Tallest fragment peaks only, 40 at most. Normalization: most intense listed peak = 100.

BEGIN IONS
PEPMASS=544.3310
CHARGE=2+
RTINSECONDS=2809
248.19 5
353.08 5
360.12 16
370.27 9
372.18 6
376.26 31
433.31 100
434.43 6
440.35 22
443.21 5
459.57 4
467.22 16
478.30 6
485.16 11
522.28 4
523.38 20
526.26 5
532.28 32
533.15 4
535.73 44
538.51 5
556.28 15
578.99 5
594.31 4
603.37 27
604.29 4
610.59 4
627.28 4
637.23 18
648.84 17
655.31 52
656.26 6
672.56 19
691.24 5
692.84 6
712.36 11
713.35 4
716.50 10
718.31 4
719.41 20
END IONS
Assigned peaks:
| m/z | ion |
|---|---|
| 376.26 | y1 +K(+229.16) |
| 433.31 | y2 +G |
| 532.28 | y3 +V |
| 603.37 | y4 +A |
| 716.50 | y5 +L |
| 372.18 | b3 +EEL |
| 485.16 | b4 +L |
| 556.28 | b5 +A |
| 655.31 | b6 +V |
| 712.36 | b7 +G |
| 467.22 | b4-H2O |
| 535.73 | parent-H2O++ |
| 434.43 | y2 iso1 |
| 533.15 | y3 iso1 |
| 604.29 | y4 iso1 |
| 656.26 | b6 iso1 |
| 713.35 | b7 iso1 |
Putative peptide: EELLAVGK(+229.16) - confident
Chemical formula: C46[13C]4H87N10[15N]O15
Precursor mass error: -1.2 ppm
Share of listed intensity explained: 64%
Bond coverage: 5 of 7
Protein match: Proliferation marker protein Ki-67 (MKI67, P46013)
Taxon: Homo sapiens
Measured neutral mass: 1086.647 Da

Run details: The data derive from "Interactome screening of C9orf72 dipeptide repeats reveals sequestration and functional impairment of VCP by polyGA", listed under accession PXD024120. Organism(s): Homo sapiens. Experimental condition: strain: HEK293T; material: cells; extract: streptavidin pull-down of biotinylated proteins; mixed conditions: BioID2 alone, BioID2-polyGP, -polyGA, -polyPA, -polyGR, -polyPR, pools. Digest: trypsin. Spectra from Orbitrap Fusion Lumos, fragmentation method CID. Expect fragment mass errors of up to 0.5 m/z.